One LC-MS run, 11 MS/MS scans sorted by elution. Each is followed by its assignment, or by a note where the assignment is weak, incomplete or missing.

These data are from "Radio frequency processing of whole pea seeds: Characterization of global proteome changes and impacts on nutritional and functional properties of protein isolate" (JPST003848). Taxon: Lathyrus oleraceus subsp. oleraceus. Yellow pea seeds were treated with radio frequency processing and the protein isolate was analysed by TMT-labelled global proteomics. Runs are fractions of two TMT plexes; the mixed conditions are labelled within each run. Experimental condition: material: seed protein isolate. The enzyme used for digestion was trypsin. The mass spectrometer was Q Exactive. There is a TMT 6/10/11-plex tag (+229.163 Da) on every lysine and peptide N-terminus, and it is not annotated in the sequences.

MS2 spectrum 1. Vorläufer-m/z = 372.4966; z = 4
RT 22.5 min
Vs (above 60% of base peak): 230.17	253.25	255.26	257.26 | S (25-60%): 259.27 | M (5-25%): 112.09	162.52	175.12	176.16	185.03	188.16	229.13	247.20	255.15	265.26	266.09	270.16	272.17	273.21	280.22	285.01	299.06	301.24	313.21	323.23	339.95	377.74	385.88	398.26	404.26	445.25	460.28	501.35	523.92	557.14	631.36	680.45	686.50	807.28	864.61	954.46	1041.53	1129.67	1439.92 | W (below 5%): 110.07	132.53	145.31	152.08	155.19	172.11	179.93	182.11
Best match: no peptide assigned
Neutral mass: 1485.957 Da

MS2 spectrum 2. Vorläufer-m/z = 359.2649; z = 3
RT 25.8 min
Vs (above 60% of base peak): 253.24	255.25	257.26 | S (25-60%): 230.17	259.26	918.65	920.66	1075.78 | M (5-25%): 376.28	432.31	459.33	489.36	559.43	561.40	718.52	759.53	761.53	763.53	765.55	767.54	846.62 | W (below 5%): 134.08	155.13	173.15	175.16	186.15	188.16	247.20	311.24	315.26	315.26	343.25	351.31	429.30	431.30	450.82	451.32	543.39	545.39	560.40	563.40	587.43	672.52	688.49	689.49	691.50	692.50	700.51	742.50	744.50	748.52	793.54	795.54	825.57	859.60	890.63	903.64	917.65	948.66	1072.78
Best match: unassigned
Neutral mass: 1074.773 Da

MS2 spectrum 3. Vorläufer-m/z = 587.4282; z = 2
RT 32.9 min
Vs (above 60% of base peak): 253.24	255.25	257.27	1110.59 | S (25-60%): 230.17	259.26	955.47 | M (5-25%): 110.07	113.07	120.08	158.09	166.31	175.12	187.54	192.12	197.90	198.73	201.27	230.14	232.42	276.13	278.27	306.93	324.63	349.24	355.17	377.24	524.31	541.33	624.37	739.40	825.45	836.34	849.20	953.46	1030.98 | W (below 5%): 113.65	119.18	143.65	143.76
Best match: unassigned
Neutral mass: 1172.842 Da

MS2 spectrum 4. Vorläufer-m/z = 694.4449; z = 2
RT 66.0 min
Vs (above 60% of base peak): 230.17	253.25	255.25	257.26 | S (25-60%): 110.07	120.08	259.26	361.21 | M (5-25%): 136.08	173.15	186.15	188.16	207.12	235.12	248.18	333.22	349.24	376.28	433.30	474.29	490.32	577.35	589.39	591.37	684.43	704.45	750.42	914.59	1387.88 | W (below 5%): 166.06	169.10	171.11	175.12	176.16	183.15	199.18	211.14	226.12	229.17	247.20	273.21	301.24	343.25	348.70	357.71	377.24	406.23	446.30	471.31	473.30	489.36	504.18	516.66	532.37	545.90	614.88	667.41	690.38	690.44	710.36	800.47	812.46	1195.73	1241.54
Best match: MLPLLTNK [good, 90%]
Modifications: only the fixed ones | Precursor mass error: +5.6 ppm | Protein match: Protein FAM136A (KIW84_056458, A0A9D5AMM7) | Neutral mass: 1386.875 Da | Order taken from the database: P3-L4
Peaks accounted for: 230.17 intact tag, 333.22 a1, 361.21 b1, 376.28 y1, 446.30 a2, 473.30 y2-17, 474.29 b2, 490.32 y2, 591.37 y3, 684.43 b4, 704.45 y4, 914.59 y6, 1387.88 precursor

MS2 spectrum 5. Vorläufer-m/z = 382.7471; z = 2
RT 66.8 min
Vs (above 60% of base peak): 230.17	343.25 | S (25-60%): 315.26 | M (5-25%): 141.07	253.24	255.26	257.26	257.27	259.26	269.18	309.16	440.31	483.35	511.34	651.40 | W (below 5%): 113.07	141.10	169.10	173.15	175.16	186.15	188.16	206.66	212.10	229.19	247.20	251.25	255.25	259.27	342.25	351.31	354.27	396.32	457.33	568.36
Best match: unassigned
Neutral mass: 763.480 Da

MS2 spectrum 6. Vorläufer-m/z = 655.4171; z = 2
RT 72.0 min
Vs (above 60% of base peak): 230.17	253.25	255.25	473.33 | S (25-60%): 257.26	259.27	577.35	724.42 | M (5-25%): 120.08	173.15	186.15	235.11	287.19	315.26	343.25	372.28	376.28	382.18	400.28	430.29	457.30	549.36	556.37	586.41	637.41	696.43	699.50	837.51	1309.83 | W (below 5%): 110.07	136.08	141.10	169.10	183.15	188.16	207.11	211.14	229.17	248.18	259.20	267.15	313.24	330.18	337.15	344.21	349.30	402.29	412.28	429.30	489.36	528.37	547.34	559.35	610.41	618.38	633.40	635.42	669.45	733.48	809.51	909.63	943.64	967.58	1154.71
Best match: ISFFIPK [good, 90%]
Modifications: only the fixed ones | Precursor mass error: -1.1 ppm | Neutral mass: 1308.820 Da | Order taken from the database: none
Peaks accounted for: 120.08 imm F, 230.17 intact tag, 315.26 a1, 343.25 b1, 376.28 y1, 382.18 SFF internal, 402.29 a2, 412.28 b2-18, 430.29 b2, 473.33 y2, 549.36 a3, 559.35 b3-18, 577.35 b3, 586.41 y3, 696.43 a4, 724.42 b4, 733.48 y4, 809.51 a5, 837.51 b5, 967.58 y6, 1309.83 precursor

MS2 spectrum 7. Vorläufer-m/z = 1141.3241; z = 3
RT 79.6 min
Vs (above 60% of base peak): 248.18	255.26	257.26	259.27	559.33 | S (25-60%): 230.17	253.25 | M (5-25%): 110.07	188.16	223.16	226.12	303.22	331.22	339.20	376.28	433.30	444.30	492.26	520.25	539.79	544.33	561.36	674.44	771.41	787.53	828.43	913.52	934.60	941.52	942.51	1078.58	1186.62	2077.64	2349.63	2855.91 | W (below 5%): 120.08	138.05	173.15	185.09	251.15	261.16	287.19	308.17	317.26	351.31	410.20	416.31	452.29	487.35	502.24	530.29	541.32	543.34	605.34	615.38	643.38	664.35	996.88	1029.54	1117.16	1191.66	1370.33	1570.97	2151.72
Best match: none found
Neutral mass: 3420.950 Da

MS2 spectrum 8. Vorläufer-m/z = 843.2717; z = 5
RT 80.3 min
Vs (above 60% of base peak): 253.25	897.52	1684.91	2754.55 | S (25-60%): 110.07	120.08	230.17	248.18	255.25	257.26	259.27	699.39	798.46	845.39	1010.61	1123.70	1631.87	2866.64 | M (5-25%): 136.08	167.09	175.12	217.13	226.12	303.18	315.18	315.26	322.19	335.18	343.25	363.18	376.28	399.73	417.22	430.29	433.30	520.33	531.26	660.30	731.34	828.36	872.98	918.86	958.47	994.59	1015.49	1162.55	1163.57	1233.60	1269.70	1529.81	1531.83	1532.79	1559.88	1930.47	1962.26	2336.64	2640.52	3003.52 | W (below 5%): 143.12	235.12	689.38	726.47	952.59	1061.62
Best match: LSPGDVVIIPAGHPVAISASSNLNLLGFGINAKNNQR [good, 90%]
Modifications: only the fixed ones | Precursor mass error: -8.6 ppm | Neutral mass: 4211.322 Da | Order taken from the database: P3-D5, P10-K33
Peaks accounted for: 110.07 imm H, 120.08 imm F, 175.12 y1, 226.12 PAG internal, 230.17 intact tag, 303.18 y2, 315.26 a1, 343.25 b1, 363.18 PAGH internal, 417.22 y3, 430.29 b2, 531.26 y4, 699.39 b5, 798.46 b6, 897.52 b7, 1010.61 b8, 1123.70 b9

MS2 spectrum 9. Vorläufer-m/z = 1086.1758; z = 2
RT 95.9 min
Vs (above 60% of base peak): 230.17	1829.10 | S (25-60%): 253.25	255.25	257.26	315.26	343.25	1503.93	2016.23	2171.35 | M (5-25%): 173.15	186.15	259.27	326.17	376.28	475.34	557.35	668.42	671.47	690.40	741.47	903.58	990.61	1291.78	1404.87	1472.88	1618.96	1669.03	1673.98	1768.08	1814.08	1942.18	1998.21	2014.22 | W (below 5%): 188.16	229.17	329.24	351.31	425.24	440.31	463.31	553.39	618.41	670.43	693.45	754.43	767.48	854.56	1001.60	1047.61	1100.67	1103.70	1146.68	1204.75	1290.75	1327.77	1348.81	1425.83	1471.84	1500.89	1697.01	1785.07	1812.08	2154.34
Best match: no peptide assigned
Neutral mass: 2170.337 Da

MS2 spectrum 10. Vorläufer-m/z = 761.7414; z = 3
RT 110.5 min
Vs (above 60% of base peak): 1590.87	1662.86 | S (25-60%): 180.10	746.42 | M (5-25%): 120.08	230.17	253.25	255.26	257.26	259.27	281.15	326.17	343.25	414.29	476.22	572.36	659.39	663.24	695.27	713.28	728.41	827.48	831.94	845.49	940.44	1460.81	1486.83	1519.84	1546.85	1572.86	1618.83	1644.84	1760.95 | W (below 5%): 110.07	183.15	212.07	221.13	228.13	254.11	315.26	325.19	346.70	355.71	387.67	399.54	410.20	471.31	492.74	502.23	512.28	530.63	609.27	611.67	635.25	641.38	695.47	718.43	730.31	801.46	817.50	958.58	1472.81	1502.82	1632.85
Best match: unknown
Neutral mass: 2282.202 Da

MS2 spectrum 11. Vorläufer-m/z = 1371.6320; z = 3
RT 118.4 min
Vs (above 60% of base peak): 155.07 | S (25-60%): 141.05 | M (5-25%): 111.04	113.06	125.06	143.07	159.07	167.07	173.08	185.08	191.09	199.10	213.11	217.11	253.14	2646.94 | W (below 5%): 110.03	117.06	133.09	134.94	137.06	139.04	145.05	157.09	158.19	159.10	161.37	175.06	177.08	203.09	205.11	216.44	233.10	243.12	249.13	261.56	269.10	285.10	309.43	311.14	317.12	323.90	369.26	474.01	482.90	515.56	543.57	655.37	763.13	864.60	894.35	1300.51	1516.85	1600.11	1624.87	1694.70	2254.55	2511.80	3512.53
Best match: no reliable match
Neutral mass: 4111.874 Da